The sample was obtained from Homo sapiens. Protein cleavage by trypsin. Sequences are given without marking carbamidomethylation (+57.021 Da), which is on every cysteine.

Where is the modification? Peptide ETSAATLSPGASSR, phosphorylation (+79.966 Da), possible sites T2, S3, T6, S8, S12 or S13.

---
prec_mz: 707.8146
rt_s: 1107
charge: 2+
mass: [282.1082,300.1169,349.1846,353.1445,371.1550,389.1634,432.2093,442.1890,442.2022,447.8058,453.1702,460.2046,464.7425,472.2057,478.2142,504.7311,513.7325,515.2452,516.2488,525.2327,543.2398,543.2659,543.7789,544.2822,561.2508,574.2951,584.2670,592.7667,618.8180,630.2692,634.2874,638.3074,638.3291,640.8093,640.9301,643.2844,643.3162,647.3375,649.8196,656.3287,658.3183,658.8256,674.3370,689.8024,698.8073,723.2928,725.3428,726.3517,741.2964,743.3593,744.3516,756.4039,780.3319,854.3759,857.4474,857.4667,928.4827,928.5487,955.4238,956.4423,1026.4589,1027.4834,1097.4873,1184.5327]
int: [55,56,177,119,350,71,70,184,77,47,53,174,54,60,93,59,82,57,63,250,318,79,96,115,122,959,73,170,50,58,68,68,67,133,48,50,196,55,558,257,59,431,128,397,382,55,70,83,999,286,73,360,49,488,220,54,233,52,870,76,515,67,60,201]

What is seen for b_7 at 674.3370, y_7 at 741.2964 and y_8 at 854.3759 fits S8 and does not fit T6. Compatible with y_3 at 349.1846 and y_6 at 574.2951: S8. Not compatible: S12. S8, not S3, is consistent with y_7 at 741.2964, y_9 at 955.4238 and y_10 at 1026.4589. Site assignment: S8 (ETSAATLS[+79.9663]PGASSR).

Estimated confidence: firm
Annotated peaks: 349.1846 [y_3 +SSR], 574.2951 [y_6 +PGA], 741.2964 [y_7 +S[+79.9663]], 371.1550 [y_7++], 854.3759 [y_8 +L], 955.4238 [y_9 +T], 478.2142 [y_9++], 1026.4589 [y_10 +A], 513.7325 [y_10++], 1097.4873 [y_11 +A], 1184.5327 [y_12 +S], 592.7667 [y_12++], 643.2844 [y_13++ +T], 389.1634 [b_4], 460.2046 [b_5 +A], 561.2508 [b_6 +T], 674.3370 [b_7 +L], 643.3162 [y_7-H3PO4], 723.2928 [y_7-H2O], 756.4039 [y_8-H3PO4], 857.4474 [y_9-H3PO4], 928.4827 [y_10-H3PO4], 464.7425 [y_10-H3PO4++], 504.7311 [y_10-H2O++], 543.7789 [y_12-H3PO4++], 634.2874 [y_13-H2O++], 300.1169 [b_3-H2O], 442.1890 [b_5-H2O], 543.2398 [b_6-H2O], 656.3287 [b_7-H2O], 743.3593 [b_8-H3PO4], 432.2093 [a_5], 658.8256 [p-H3PO4++], 698.8073 [p-H2O++], 544.2822 [y_12-H3PO4++ isotope]